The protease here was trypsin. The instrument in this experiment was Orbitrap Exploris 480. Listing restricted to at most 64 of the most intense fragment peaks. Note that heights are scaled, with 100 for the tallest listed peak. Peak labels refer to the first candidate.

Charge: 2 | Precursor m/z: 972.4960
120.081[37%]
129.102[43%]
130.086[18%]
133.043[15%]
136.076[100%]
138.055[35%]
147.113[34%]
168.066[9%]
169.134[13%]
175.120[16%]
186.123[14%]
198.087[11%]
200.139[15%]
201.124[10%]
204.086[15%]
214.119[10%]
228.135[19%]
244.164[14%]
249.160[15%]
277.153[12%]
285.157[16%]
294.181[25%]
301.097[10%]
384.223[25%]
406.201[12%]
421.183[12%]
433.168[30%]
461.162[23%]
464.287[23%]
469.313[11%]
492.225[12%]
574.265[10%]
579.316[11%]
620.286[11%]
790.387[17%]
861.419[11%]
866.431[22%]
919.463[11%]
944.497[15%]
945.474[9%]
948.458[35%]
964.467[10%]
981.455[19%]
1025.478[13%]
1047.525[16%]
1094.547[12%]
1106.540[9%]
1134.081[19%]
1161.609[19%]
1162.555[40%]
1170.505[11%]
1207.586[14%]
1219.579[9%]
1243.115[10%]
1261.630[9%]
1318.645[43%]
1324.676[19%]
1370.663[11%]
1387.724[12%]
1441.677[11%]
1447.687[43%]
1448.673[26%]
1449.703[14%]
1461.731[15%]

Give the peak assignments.
* 147.113 = y1 +K
* 421.183 = y4 +GGC(cam)
* 492.225 = y5 +A
* 620.286 = y6 +Q
* 790.387 = y8 +GI
* 861.419 = y9 +A
* 948.458 = y10 +S
* 1047.525 = y11 +V
* 1162.555 = y12 +D
* 1261.630 = y13 +V
* 1318.645 = y14 +G
* 1447.687 = y15 +E
* 384.223 = b4
* 130.086 = y1-NH3
* 129.102 = a2
* 285.157 = internal-GIN
* 133.043 = Imm-C(cam)

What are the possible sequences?
VGINIEGVDVSAGIQAGGC(cam)K
Confidence in the match: 99%
Next best: nothing close

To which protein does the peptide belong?
Complement component C8 beta chain (A0A8P4GIN7), residues 767 to 786; it is shared, with other genes numbering 3.